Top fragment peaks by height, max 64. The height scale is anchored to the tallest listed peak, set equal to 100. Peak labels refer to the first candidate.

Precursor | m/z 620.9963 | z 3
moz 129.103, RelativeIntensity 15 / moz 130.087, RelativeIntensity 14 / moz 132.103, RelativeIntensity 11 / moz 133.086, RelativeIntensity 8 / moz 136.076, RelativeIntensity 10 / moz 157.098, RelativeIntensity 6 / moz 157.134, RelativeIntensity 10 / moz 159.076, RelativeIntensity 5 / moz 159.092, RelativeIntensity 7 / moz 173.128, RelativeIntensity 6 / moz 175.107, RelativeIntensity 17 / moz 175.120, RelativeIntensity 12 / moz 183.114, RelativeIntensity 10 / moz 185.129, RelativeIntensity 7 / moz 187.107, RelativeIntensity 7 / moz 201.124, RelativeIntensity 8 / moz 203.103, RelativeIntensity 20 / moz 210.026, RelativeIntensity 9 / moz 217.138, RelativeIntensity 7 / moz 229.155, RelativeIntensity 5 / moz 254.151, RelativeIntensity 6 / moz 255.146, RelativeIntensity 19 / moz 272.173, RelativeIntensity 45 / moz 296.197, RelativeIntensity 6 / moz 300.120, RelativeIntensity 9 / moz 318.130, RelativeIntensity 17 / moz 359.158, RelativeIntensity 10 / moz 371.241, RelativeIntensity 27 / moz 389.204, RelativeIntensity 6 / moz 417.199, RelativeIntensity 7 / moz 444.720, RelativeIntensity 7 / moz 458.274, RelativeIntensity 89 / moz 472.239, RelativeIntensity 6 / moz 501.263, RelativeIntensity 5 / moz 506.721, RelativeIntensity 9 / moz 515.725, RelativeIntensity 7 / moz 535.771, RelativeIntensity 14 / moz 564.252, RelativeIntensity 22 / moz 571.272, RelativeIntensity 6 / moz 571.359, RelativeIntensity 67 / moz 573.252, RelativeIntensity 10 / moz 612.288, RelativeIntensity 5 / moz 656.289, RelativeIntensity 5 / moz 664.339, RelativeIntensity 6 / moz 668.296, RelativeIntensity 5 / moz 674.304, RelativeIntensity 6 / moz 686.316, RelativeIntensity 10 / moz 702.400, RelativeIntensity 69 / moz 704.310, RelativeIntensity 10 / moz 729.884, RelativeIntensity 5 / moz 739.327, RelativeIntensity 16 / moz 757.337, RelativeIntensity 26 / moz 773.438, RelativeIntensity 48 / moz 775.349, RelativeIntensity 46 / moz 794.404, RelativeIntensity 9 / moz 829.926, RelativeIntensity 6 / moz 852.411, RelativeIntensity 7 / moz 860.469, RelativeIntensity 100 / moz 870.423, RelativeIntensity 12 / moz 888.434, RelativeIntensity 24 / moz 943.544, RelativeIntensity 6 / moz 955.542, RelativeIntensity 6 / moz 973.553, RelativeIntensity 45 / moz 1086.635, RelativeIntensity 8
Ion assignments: 157.134 AI-CO internal, 159.076 SA internal, 173.128 VT-CO internal, 175.107 a2, 175.120 y1, 183.114 VT-H2O internal, 185.129 AI internal, 187.107 SV internal, 201.124 VT internal, 203.103 b2, 255.146 y2-NH3, 272.173 y2, 300.120 b3-H2O, 318.130 b3, 359.158 TDAA internal, 371.241 y3, 389.204 a4, 417.199 b4, 458.274 y4, 571.359 y5, 702.400 y6, 704.310 b7, 757.337 b8-H2O, 773.438 y7, 775.349 b8, 860.469 y8, 870.423 b9-H2O, 888.434 b9, 955.542 y9-H2O, 973.553 y9, 1086.635 y10
Suggested sequence: TTDVTDAAILSAMLSVPR
Probability correct: 0.99
Molecular formula: C79H137N21O28S; Monoisotopic mass: 1859.9663 Da; Cleavages seen: 14 of 17; Residues whose order the peaks leave open: T5-A7

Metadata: The protein sample was treated with trypsin for digestion. Instrument used: Q Exactive.